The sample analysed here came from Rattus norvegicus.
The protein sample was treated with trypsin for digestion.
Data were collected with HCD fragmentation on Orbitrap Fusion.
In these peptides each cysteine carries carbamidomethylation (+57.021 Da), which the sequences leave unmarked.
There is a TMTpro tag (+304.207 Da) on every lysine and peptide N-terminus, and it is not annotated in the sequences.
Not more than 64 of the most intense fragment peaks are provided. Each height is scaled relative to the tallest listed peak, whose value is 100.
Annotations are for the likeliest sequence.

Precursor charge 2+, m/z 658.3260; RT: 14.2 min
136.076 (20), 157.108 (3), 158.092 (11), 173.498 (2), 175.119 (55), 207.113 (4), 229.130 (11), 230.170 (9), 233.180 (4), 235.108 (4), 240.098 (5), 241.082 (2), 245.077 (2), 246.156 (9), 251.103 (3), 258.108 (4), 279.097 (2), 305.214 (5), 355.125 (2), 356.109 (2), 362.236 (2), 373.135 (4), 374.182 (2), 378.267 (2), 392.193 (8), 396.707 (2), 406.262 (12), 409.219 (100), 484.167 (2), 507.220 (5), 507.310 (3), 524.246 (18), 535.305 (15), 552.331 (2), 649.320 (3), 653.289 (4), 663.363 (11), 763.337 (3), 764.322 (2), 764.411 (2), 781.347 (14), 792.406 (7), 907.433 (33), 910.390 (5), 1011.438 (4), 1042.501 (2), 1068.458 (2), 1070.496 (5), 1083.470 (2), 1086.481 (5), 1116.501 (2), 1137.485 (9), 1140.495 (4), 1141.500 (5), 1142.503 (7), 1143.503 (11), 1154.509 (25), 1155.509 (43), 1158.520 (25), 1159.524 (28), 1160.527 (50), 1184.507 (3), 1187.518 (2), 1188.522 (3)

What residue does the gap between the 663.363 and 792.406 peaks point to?
The interval measures 129.043 and matches glutamate (E), residue mass 129.043.

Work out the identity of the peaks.
175.119 is y1 +R, 246.156 is y2 +A, 409.219 is y3 +Y, 524.246 is y4 +D, 653.289 is y5 +E, 781.347 is y6 +Q, 910.390 is y7 +E, 406.262 is b1 +T, 535.305 is b2 +E, 663.363 is b3 +Q, 792.406 is b4 +E, 907.433 is b5 +D, 1070.496 is b6 +Y, 157.108 is y1-H2O, 158.092 is y1-NH3, 229.130 is y2-NH3, 392.193 is y3-NH3, 507.220 is y4-NH3, 763.337 is y6-H2O, 764.322 is y6-NH3, 378.267 is a1, 507.310 is a2, 764.411 is a4, 1042.501 is a6, 649.320 is prec-H2O++, 207.113 is int. YA-CO, 235.108 is int. YA, 240.098 is int. EQ-H2O, 245.077 is int. ED, 251.103 is int. DY-CO, 258.108 is int. EQ, 279.097 is int. DY, 355.125 is int. QED-H2O, 373.135 is int. QED, 136.076 is immonium Y, 305.214 is tag ion

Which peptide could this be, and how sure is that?
1. TEQEDYAR (near certain)

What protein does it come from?
Threonine--tRNA ligase, mitochondrial (Tars2, Q68FW7), residues 628 to 635 (not unique: other genes encoding it, 1).

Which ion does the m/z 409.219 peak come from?
The peak at m/z 409.219 is y3: the last 3 residues (YAR), charge 1+.

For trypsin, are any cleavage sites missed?
No missed sites.

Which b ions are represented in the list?
b1, b2, b3, b4, b5 and b6.